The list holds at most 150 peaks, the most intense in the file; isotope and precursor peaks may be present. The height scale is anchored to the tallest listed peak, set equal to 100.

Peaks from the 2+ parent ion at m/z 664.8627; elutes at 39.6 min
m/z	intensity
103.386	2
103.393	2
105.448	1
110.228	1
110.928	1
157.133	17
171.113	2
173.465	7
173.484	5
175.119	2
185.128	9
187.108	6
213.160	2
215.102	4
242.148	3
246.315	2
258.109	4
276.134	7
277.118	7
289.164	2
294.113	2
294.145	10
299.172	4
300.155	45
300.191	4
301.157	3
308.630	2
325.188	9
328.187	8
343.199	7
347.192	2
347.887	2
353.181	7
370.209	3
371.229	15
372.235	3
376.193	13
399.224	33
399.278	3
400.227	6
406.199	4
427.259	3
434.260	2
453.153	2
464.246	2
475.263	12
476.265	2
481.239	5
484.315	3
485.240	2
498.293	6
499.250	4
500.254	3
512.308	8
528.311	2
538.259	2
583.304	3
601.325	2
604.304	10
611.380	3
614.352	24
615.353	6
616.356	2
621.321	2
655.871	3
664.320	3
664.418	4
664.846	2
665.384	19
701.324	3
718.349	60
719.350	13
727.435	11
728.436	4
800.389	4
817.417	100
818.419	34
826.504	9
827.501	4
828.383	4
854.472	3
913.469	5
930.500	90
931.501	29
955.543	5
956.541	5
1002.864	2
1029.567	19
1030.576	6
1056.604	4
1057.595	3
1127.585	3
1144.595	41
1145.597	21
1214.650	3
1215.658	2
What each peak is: 175.119: y1 +R, 289.164: y2 +N, 376.193: y3 +S, 475.263: y4 +V, 604.304: y5 +E, 718.349: y6 +N, 817.417: y7 +V, 930.500: y8 +I, 1029.567: y9 +V, 1144.595: y10 +D, 185.128: b2 +AI, 300.155: b3 +D, 399.224: b4 +V, 512.308: b5 +I, 611.380: b6 +V, 701.324: y6-NH3, 800.389: y7-NH3, 913.469: y8-NH3, 157.133: a2, 371.229: a4, 484.315: a5, 187.108: VS internal, 213.160: VI internal, 215.102: DV internal, 328.187: IDV internal, 301.157: b3 isotope, 372.235: a4 isotope, 400.227: b4 isotope, 476.265: y4 isotope, 719.350: y6 isotope, 818.419: y7 isotope, 931.501: y8 isotope, 1030.576: y9 isotope, 1145.597: y10 isotope
Peptide matches:
  AIDVIVNEVSNR (prob. 0.99)
Modifications: none | Error: +1.0 ppm | Intensity explained: 70% | Bonds covered: 10 of 11 | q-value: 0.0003 | Protein: Heat shock protein Pss1 (pss1, B6K708) | Protein positions: 26-37 | Residues the ladder does not order: A1-I2

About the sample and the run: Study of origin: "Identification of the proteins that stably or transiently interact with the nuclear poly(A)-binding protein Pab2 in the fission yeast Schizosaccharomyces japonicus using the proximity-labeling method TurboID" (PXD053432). The specimen is from Schizosaccharomyces japonicus. Cells lysed in RIPA buffer; biotinylated proteins captured on streptavidin beads, trypsin-digested, desalted on SOLAµ plates; label-free nanoLC-MS/MS (Easy-nLC 1200, 60-min C18 gradient) on Orbitrap Fusion; MaxQuant search. Experimental condition: material: vegetative cells; genotype: Pab2-TurboID fusion; treatment: bait: Pab2-TurboID proximity labeling; extract: streptavidin enrichment of biotinylated proteins. Proteins were proteolysed with trypsin. Mass spectrometer: Orbitrap Fusion. Fragmentation method: HCD.